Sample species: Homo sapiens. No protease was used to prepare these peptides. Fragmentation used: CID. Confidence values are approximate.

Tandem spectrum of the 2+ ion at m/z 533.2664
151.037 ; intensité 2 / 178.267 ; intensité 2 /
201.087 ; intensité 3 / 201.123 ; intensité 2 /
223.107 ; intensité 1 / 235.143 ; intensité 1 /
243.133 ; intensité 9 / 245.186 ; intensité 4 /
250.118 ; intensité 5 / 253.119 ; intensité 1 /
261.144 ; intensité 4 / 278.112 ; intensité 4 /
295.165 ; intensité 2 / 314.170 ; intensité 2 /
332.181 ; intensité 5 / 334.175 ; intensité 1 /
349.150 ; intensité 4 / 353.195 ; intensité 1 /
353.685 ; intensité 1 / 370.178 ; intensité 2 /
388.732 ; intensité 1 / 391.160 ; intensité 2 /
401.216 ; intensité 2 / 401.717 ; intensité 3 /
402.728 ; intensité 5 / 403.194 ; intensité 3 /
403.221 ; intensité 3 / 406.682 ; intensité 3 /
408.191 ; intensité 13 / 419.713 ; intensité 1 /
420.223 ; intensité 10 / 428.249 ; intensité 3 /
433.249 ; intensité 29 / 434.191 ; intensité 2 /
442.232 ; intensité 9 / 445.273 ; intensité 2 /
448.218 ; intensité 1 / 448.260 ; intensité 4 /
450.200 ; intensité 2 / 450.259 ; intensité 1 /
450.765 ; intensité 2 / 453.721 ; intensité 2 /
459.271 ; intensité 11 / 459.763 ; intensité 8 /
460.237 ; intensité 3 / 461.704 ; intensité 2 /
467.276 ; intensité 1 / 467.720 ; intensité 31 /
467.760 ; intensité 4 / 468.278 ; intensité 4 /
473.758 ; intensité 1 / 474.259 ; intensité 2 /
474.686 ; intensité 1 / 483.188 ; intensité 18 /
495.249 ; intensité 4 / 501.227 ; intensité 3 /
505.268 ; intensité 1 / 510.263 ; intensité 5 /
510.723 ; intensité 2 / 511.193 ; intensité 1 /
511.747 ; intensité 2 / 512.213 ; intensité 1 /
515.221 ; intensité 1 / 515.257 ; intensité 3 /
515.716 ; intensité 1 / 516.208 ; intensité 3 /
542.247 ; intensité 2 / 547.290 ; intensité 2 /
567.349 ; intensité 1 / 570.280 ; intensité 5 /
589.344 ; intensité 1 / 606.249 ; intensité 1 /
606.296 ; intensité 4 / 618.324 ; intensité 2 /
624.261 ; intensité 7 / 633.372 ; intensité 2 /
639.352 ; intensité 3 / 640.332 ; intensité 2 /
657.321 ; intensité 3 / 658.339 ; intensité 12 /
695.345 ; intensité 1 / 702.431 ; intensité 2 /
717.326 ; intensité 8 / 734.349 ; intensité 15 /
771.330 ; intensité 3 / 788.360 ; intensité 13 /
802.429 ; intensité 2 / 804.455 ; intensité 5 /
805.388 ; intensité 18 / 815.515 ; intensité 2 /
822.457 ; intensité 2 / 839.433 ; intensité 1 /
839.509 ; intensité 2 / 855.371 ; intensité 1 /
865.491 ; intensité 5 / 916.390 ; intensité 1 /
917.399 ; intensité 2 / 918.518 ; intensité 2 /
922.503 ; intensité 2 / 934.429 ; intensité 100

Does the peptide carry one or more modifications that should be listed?
No, nothing to report.

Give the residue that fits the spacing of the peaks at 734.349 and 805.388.
A gap of 71.039 fits alanine (A), residue mass 71.037.

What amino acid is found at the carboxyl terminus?
Residue: leucine or isoleucine (L/I).

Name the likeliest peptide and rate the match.
FPYPTQAEL (0.95)

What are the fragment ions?
b8+ = 934.43 | b7+ = 805.39 | b6+ = 734.35 | b3+ = 408.19 | b7-NH3+ = 788.36 | y6+ = 658.34 | y2-H2O+ = 243.13 | y4-H2O+ = 442.23 | b6-NH3+ = 717.33 | y3+ = 332.18 | b5+ = 606.30 | y2+ = 261.14 | y4+ = 460.24 | internal-AE = 201.09 | y6-H2O+ = 640.33 | b8-NH3+ = 917.40 | y3-H2O+ = 314.17